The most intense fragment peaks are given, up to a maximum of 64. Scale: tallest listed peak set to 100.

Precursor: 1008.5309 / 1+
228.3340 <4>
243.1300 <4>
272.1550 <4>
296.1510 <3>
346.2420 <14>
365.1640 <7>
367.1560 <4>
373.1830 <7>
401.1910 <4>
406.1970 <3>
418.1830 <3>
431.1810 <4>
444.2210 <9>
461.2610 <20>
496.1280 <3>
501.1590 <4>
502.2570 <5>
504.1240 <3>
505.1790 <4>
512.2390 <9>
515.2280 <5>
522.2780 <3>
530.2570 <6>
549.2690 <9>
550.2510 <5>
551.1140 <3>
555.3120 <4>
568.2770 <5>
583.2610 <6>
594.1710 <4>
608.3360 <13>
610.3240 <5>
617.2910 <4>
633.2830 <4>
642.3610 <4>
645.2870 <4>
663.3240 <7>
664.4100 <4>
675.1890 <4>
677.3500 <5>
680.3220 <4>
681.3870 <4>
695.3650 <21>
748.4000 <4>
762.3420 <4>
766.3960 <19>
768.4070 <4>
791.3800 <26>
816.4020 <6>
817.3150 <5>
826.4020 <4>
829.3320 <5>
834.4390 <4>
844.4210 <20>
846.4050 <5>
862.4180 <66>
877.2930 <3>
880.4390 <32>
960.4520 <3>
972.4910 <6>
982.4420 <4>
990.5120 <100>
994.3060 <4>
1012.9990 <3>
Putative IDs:
- EIASFDKAK, 99%
Calculated monoisotopic mass: 1007.5288 Da | Error: -5.1 ppm | Cleavages seen: 7 of 8 | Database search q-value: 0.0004 | Source protein: Thymosin beta-10 (TMSB10, P63313) | Species: Homo sapiens | Measured neutral mass: 1007.524 Da | Residues whose order the peaks leave open: E1-I2
Fragment assignments: b2 = 243.1300, int. IAS = 272.1550, y3 = 346.2420, b4 = 401.1910, y4 = 461.2610, b5-H2O = 530.2570, y5 = 608.3360, b6-H2O = 645.2870, y6-H2O = 677.3500, y6 = 695.3650, y7-H2O = 748.4000, y7 = 766.3960, b7 = 791.3800, b8-H2O = 844.4210, b8 = 862.4180, precursor-H2O = 990.5120

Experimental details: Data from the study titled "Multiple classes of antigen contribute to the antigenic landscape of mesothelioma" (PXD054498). The sample was taken from Homo sapiens. The peptides went into the measurement without being digested by a protease. Spectra from Bruker Daltonics timsTOF series.